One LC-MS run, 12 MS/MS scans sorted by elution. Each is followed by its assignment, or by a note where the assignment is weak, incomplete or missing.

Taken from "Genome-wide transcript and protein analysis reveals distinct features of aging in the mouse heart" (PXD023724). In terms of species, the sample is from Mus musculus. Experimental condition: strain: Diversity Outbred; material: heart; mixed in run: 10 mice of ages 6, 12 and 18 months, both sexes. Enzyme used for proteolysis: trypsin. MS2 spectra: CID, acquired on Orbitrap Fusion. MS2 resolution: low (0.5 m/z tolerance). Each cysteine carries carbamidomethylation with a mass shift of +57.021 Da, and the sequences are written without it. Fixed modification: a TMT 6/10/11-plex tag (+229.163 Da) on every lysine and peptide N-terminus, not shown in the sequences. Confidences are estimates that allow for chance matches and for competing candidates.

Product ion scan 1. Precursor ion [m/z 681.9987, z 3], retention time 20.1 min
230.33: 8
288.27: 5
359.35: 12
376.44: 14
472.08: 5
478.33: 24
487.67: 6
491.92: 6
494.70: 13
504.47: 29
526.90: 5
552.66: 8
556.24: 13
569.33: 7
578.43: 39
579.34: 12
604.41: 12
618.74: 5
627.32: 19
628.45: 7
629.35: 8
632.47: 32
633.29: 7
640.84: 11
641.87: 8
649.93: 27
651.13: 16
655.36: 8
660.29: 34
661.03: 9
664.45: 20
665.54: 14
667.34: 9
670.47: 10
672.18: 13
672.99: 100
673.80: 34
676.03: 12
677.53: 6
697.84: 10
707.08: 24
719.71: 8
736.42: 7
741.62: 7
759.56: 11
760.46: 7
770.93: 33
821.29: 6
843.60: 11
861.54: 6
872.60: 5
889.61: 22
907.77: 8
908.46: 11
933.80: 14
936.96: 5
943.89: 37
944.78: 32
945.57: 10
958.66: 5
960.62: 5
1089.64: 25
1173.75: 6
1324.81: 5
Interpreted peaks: -
Peptide: no reliable match

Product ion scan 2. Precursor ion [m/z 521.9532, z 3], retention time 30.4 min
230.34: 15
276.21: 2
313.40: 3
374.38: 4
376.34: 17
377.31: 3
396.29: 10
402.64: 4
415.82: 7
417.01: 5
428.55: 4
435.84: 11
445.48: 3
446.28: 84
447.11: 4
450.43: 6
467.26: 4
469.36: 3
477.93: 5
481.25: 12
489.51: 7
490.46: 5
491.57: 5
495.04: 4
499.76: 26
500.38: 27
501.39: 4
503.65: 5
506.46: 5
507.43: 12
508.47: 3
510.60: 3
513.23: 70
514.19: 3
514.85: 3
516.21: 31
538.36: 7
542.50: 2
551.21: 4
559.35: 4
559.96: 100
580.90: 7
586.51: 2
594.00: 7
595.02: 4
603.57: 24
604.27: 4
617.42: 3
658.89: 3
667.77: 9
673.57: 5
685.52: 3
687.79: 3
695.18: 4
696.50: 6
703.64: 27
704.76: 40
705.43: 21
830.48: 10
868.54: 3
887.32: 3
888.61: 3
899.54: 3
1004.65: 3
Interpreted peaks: y1 +K (376.34), y2 +L (489.51), y3 +N (603.57), y7^2 (559.96), y8^2 +D (617.42), b3 +TDL (559.35), b4 +N (673.57), b6^2 +HE[Cation:Na] (481.25), b7^2 +N (538.36), b2 or y5^2 (446.28), precursor-18^3 (516.21), y1 isotope (377.31)
Peptide: TDLNHENLK + a sodium ion in place of a proton (+21.982 Da) (site open) [0.90]

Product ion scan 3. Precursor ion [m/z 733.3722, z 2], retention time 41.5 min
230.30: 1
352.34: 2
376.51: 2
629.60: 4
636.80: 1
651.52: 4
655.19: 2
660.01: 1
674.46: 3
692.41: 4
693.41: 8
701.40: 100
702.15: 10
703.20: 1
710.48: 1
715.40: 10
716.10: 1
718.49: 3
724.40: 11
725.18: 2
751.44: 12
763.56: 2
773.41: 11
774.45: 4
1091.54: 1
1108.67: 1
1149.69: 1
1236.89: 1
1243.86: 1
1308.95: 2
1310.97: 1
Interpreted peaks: y4 (693.41), b5 (773.41), precursor-18^2 (724.40), b5 isotope (774.45)
Peptide: SMSTDGLM[Oxidation]K, carrying a sodium ion in place of a proton (+21.982 Da) at an undetermined site [0.40]

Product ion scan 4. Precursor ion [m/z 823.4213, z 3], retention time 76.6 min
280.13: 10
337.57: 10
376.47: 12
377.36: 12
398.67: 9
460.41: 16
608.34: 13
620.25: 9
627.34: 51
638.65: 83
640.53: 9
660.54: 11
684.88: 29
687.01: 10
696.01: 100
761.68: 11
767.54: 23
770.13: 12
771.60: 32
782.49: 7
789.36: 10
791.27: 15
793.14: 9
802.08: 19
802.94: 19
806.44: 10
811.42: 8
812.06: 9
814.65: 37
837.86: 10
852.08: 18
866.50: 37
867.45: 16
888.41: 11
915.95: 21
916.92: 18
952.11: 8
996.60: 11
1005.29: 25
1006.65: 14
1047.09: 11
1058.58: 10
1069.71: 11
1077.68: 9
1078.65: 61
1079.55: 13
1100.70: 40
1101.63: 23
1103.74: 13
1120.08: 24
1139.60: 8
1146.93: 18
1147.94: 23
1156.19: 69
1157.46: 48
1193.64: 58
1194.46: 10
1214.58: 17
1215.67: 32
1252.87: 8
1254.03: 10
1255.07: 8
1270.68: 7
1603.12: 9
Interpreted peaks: y1 +K (376.47), y3 +YV (638.65), y6 +KEE (1254.03), y7^2 +D (684.88), y9 +PD[Cation:Na] (1603.12), y9^2 (802.08), y12^2 +CFV (1005.29), y13^2 +E (1069.71), b2 +TE (460.41), b3 +C (620.25), b5 +FV (866.50), b7 +PD[Cation:Na] (1100.70), b8 +D (1215.67), b8^2 (608.34), b13^2 (1047.09), y9-18^2 (793.14), y4 or b4 (767.54), b5 isotope (867.45), b7 isotope (1101.63), y6 isotope (1255.07)
Peptide: TECFVPDDKEEYVK, carrying a sodium ion in place of a proton (+21.982 Da) at an undetermined site [0.90]

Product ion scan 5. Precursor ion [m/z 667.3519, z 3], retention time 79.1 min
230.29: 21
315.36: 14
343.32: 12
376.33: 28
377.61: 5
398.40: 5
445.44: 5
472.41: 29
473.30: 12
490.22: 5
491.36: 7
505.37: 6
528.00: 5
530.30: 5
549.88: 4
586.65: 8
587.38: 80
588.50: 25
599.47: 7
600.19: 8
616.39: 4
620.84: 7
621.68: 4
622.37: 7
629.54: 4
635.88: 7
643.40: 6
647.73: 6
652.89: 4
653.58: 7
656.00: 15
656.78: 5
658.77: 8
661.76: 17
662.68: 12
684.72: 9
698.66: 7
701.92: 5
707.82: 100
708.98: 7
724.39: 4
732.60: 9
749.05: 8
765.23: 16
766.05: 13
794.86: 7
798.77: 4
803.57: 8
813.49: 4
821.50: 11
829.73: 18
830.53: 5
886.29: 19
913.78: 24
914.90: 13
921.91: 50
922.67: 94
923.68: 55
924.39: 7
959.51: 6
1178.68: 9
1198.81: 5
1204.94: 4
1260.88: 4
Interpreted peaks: -
Peptide: unidentified

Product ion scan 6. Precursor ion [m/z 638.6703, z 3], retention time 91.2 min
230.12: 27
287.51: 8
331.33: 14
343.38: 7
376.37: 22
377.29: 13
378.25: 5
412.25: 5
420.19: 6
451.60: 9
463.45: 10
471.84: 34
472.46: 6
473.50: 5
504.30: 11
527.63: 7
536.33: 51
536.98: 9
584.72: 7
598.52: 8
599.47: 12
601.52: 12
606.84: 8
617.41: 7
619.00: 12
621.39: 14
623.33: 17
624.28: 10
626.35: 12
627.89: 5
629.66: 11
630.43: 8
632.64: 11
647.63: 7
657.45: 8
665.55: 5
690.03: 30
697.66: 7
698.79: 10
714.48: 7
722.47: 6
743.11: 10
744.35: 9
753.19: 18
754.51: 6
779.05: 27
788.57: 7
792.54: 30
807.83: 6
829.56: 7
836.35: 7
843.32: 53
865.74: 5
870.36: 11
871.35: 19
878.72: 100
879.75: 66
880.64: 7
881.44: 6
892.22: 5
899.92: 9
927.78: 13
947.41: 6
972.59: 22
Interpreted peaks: y1 +K (376.37), y5 (829.56), y6^2 +L (471.84), y9^2 +IEE (657.45), y11^2 +GN (743.11), y12^2 +V (792.54), b1 +T (331.33), b4 +VGN (601.52), b7 +IEE (972.59), b11^2 (690.03), b2-18 (412.25), y2 or y7^2 (536.33)
Peptide: TVGNIEELAAECK plus a sodium ion in place of a proton (+21.982 Da), site not determined [0.90]

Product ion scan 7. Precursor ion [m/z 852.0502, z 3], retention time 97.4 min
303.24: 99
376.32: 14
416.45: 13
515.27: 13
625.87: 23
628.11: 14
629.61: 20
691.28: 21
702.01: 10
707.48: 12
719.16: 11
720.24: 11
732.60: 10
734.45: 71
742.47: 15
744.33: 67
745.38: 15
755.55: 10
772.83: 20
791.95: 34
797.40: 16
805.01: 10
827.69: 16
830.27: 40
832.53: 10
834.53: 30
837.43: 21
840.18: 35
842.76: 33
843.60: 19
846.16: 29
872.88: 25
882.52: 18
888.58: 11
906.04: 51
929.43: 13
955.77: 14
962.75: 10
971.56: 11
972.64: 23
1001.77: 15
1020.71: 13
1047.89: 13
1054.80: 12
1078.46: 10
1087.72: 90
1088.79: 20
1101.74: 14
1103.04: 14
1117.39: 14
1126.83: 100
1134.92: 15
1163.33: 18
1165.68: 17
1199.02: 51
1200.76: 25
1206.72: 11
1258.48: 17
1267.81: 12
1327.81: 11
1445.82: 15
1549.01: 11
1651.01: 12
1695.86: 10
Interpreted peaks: -
Peptide: unassigned

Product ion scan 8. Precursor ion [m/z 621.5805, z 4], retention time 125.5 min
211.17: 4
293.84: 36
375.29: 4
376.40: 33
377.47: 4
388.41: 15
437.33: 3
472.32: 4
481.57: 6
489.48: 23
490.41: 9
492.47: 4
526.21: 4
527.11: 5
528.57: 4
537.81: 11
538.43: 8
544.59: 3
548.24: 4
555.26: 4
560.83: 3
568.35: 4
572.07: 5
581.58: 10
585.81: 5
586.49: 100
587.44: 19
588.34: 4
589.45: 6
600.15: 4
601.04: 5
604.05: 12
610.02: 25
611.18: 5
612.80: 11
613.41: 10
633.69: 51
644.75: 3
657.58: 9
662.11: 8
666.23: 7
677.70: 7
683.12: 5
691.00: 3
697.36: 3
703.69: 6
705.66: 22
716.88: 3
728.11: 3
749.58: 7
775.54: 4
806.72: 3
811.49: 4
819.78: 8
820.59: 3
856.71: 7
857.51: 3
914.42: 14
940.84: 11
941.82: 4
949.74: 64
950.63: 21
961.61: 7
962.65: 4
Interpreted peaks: y1 +K (376.40), y2 +L (489.48), y3 +P (586.49), y3^2 (293.84), y4 +A (657.58), y9^2 (633.69), y10^2 +G (662.11), y11^2 +S (705.66), y13^2 +DL (819.78), b5 (775.54), b5^2 (388.41), b7 +AD (961.61), b9^2 +LS (581.58), b10^2 +G (610.02), b15^2 (914.42), b16^2 +A (949.74), y16^2 or b16-18^2 (940.84), y1 isotope (377.47), b7 isotope (962.65)
Peptide: IFNNGADLSGITEENAPLK with a sodium ion in place of a proton (+21.982 Da) (unlocalised) [0.90]

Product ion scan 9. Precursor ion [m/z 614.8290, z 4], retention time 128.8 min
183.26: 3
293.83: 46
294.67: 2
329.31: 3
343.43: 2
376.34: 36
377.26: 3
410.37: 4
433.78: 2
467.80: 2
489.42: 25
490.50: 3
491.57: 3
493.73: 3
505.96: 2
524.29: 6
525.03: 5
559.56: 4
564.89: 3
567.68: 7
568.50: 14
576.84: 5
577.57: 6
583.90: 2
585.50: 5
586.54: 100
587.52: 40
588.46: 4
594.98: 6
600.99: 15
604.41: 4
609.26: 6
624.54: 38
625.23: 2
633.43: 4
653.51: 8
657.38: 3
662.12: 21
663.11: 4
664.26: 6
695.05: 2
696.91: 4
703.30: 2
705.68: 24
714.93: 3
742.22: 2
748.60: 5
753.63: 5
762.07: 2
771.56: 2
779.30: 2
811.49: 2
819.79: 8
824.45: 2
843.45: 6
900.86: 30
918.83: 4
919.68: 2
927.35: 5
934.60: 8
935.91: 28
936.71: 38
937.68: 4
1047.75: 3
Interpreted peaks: y1 +K (376.34), y2 +L (489.42), y3 +P (586.54), y3^2 (293.83), y5 +NA (771.56), y9^2 (633.43), y10^2 +G (662.12), y11^2 +S (705.68), y12^2 +L (762.07), b1 +I (343.43), b3 +FN (604.41), b5 +SG (748.60), b7 +AD (934.60), b8 +L (1047.75), b15^2 (900.86), b16^2 +A (935.91), y1 isotope (377.26), y3 isotope (587.52)
Peptide: IFNSGADLSGITEENAPLK + a sodium ion in place of a proton (+21.982 Da) (site open) [0.90]

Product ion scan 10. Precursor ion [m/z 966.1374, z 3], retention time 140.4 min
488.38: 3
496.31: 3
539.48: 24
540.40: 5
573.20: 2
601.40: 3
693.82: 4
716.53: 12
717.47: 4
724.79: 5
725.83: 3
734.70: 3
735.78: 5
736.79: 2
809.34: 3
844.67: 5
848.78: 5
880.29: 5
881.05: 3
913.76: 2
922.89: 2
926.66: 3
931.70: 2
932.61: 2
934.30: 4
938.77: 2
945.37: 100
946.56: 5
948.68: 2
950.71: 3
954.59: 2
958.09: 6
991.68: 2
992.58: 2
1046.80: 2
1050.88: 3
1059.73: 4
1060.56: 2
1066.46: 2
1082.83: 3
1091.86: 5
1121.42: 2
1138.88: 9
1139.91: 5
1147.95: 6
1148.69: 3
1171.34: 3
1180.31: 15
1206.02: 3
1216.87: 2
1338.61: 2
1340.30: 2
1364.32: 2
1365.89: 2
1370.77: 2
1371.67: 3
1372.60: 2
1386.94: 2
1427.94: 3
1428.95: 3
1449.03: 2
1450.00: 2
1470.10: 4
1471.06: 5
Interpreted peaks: y2 +YK (539.48), y6 (938.77), y8 +VT (1138.88), y11 +PPD[Cation:Na] (1470.10), y11^2 (735.78), y12^2 +F (809.34), b2 +EE (488.38), b4 +ID (716.53), b6 +QM[Oxidation] (991.68), b10 (1427.94), y2 isotope (540.40), b4 isotope (717.47), y8 isotope (1139.91), b10 isotope (1428.95), y11 isotope (1471.06)
Peptide: EEIDQM[Oxidation]FAAFPPDVTGNLDYK, carrying a sodium ion in place of a proton (+21.982 Da) at an undetermined site [0.90]

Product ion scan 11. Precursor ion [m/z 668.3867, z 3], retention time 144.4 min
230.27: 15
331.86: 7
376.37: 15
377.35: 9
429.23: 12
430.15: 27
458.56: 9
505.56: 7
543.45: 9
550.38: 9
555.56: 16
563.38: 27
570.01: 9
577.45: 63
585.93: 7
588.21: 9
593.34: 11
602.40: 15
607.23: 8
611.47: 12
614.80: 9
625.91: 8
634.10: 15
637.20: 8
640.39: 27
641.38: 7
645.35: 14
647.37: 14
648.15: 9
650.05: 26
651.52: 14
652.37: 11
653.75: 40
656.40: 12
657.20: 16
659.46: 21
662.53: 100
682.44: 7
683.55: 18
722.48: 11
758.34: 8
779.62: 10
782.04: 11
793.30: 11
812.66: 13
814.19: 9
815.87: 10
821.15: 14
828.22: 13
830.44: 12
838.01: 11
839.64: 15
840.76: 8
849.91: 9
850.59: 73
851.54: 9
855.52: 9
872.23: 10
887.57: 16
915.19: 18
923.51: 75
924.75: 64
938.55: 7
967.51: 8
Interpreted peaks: y5 (543.45), y6 +P (640.39), y8 +PL (850.59), y11^2 +GYE[Cation:Na] (611.47), y15^2 (838.01), b3 +VLI (555.56), b4 +Q (683.55), b6 +VG (839.64), b8^2 +YE[Cation:Na] (577.45), b9^2 +P (625.91), b10^2 +L (682.44), b12^2 +PP (779.62), b15^2 +TIG (915.19), b13-18^2 (821.15), precursor-18^3 (662.53), y6 isotope (641.38), b6 isotope (840.76), y8 isotope (851.54)
Peptide: VLIQVGYEPLPPTIGR plus a sodium ion in place of a proton (+21.982 Da), site not determined [0.90]

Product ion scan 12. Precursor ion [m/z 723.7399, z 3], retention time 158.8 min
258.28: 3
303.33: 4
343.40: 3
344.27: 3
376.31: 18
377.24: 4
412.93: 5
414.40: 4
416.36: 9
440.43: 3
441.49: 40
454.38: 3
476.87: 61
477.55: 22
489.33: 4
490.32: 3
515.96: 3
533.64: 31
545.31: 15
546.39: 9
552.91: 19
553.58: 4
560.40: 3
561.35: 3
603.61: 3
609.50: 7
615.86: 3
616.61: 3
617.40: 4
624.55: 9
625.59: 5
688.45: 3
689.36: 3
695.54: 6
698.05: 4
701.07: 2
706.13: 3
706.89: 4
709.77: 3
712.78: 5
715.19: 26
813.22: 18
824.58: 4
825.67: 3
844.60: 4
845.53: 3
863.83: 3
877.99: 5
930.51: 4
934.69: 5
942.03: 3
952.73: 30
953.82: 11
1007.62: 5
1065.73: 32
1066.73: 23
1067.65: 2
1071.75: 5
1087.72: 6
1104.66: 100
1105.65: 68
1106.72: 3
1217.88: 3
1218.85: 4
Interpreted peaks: y2 +QR (303.33), y3 +L (416.36), y4 +E (545.31), y7 +N[Deamidated]LA (844.60), y8 +Y (1007.62), y9 +P (1104.66), y9^2 (552.91), y10 +L (1217.88), y10^2 (609.50), b1 +I (343.40), b2 +A (414.40), b4 +PL (624.55), b5 +A (695.54), b6 +E (824.58), b7^2 +G (441.49), b8 +A (952.73), b8^2 (476.87), b9 +L (1065.73), b9^2 (533.64), b14^2 (813.22), y7 isotope (845.53), b8 isotope (953.82), b9 isotope (1066.73), y9 isotope (1105.65)
Peptide: IAPLAEGALPYN[Deamidated]LAELQR [0.85]